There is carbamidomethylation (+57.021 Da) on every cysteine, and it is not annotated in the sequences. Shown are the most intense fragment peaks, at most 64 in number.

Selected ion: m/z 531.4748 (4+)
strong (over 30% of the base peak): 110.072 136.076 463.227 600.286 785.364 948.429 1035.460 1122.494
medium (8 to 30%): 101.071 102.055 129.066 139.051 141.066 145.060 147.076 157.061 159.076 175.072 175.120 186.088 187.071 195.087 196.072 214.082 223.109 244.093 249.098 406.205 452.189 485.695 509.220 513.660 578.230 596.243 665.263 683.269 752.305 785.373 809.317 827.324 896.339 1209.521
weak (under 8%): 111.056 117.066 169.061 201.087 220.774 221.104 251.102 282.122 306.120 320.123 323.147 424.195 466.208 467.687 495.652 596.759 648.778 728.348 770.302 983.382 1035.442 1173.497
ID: GEQHGSSSGSSSSYGQHGSGSR [almost certain, 99%]
PTMs: none
Calculated mass: 2121.8696 Da
Share of listed intensity explained: 80%
Bond coverage: 16 of 21
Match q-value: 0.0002
Protein match: Hornerin (HRNR, Q86YZ3)
Location: 1910-1931
Taxon: Homo sapiens
Measured neutral mass: 2121.870 Da
Order taken from the database: G1-E2, Q3-H4, G5-S6, S19-S21
Labelled peaks: 101.07 [Imm-Q], 102.06 [Imm-E], 110.07 [Imm-H], 117.07 [int GS-CO], 136.08 [Imm-Y], 145.06 [int GS], 147.08 [int SS-CO], 157.06 [int SS-H2O], 159.08 [a2], 169.06 [b2-H2O], 175.07 [int SS], 175.12 [y1], 186.09 [int GQ], 187.07 [b2], 195.09 [int HG], 223.11 [y5-H2O++], 251.10 [int SY], 282.12 [int HGS], 323.15 [int QHG], 406.21 [y4], 424.20 [a4], 452.19 [b4], 463.23 [y5], 466.21 [y9-NH3++], 578.23 [b6-H2O], 596.24 [b6], 596.76 [y12-NH3++], 600.29 [y6], 648.78 [y13++], 665.26 [b7-H2O], 683.27 [b7], 728.35 [y7], 770.30 [b8], 785.36 [y8], 809.32 [b9-H2O], 827.32 [b9], 948.43 [y9], 983.38 [b11-H2O], 1035.46 [y10], 1122.49 [y11], 1209.52 [y12]

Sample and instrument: Digested with trypsin. Instrument for these spectra: Orbitrap Fusion. Processing: isotope clusters collapsed and converted to charge 1; other peaks left as measured.